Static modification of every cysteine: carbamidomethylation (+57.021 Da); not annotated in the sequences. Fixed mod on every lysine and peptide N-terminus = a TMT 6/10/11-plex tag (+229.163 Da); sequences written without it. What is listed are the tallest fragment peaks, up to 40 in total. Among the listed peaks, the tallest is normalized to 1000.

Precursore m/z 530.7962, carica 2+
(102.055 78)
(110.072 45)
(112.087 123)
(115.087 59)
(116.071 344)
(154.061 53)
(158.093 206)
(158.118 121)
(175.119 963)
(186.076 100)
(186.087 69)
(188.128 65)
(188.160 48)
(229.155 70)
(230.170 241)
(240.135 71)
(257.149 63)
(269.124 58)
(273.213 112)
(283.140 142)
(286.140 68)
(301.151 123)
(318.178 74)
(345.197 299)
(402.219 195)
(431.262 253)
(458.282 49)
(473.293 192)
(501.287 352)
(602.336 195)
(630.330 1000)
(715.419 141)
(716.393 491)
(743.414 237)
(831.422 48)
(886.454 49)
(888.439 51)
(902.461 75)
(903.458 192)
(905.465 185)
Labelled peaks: {"102.055": "imm E", "112.087": "imm R-NH3", "158.093": "y1-NH3", "175.119": "y1", "229.155": "internal IE[Methyl]-CO", "230.170": "intact tag", "257.149": "internal IE[Methyl]", "286.140": "internal GVE", "301.151": "y2-NH3", "318.178": "y2", "345.197": "b1", "402.219": "b2", "431.262": "y3", "473.293": "a3", "501.287": "b3", "602.336": "a4", "630.330": "b4", "715.419": "a5", "716.393": "y6", "743.414": "b5"}
Candidate: DGVEIE[Methyl]R
Estimated probability: 0.90
Modifications: methylation on E6 | Chemical formula: C42[13C]4H78N11[15N]O16 | Precursor mass error: +1.4 ppm | Explained intensity: 73% | Backbone bonds with an ion: 6 of 6 | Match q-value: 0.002 | Taxon: Mus musculus | Measured neutral mass: 1059.578 Da | Order taken from the database: none

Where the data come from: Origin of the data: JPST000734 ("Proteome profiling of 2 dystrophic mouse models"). Sample source (organism): Mus musculus. Recorded for this sample: strain: C57BL/6 background; material: tibialis anterior muscle; health: mixed: healthy and Duchenne muscular dystrophy models; multiplexed genotypes: wild type, mdx, mdx52 (3 mice each); fraction: IEF fraction 32. Digestion of the proteins employed trypsin. Instrument: Q Exactive; fragmentation: HCD.